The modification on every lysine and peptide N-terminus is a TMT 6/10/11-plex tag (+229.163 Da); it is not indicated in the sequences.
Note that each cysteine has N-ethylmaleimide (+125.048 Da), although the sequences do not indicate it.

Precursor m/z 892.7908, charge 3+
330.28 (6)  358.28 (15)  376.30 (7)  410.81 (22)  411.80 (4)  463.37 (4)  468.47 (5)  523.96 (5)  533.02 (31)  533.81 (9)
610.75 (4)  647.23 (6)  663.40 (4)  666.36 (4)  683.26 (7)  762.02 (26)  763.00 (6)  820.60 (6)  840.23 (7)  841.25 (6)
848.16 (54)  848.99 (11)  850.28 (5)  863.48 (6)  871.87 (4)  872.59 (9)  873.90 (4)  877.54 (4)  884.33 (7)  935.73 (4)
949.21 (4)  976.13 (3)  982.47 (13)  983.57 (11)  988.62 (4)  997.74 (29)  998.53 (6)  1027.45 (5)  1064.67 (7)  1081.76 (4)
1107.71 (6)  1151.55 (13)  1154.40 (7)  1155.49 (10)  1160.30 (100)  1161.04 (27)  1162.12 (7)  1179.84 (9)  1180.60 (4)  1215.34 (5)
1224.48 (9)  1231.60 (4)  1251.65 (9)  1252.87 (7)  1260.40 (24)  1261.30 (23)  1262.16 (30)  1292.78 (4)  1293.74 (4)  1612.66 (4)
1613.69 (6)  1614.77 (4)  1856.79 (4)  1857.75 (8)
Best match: QPCPSDGDMVIDEDKSK (0.99)
Modifications: only the fixed ones
Formula: C105[13C]12H189N24[15N]3O39S2
Theoretical neutral mass: 2675.3391 Da
Precursor error: +4.3 ppm
Matched intensity: 54%
Bonds covered: 12 of 16
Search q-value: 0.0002
Protein match: PC4 and SFRS1-interacting protein (Psip1, Q99JF8)
Position in protein: 201-217
Residues whose order the peaks leave open: P2-C3, S5-D6, G7-D8, M9-V10
Ions assigned: 376.30: y(1) | 463.37: y(2) | 820.60: y(3) | 410.81: y(3)²⁺ | 935.73: y(4) | 468.47: y(4)²⁺ | 1064.67: y(5) | 533.02: y(5)²⁺ | 1179.84: y(6) | 1292.78: y(7) | 762.02: y(9)²⁺ | 848.16: y(11)²⁺ | 949.21: y(13)²⁺ | 997.74: y(14)²⁺ | 1160.30: y(16)²⁺ | 358.28: b(1) | 683.26: b(3) | 982.47: b(6) | 1154.40: b(8) | 1612.66: b(12) | 1856.79: b(14) | 1107.71: b(15)²⁺ | 988.62: y(14)-H2O²⁺ | 666.36: b(3)-NH3 | 330.28: a(1) | 1293.74: y(7) 13C

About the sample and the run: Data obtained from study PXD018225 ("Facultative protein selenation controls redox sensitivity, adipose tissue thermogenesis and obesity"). The material is from Mus musculus. The digesting enzyme was trypsin. Instrument and fragmentation method: LTQ Orbitrap Velos, CID. Fragment masses are of low resolution, good to about 0.5 m/z.